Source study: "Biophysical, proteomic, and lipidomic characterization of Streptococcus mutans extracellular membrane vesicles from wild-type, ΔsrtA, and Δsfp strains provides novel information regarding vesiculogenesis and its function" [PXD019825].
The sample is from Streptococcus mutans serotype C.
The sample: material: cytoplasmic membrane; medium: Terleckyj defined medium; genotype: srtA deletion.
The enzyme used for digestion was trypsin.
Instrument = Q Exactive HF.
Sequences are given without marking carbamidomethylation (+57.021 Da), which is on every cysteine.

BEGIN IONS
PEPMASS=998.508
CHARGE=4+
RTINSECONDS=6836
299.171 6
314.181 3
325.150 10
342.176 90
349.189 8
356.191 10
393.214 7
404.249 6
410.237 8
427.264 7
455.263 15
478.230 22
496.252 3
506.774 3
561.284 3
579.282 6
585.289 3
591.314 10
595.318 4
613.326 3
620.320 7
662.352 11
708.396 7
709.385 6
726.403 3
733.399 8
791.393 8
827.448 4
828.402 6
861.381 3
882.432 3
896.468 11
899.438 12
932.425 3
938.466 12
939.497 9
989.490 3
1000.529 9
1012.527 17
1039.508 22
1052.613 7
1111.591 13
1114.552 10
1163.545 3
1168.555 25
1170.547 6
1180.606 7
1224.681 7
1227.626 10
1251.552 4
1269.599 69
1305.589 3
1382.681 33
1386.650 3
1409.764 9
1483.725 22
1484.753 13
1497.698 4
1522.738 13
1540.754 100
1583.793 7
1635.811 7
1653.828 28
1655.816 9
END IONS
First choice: KDIENEVAIVISGANISGIGKDDGVDSNGNLYITDGSLK (very likely, 90%)
Elemental formula: C170H280N46O64; Matched intensity: 13%; Cleavages seen: 10 of 38; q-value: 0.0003; Measured neutral mass: 3990.003 Da
Identified fragments:
mz,ion
404.249,y4
506.774,b9++
620.320,y6
733.399,y7
828.402,b7
882.432,b8-NH3
896.468,y8
899.438,b8
1012.527,b9
1111.591,b10
1180.606,y11
1224.681,b11
1635.811,y16-NH3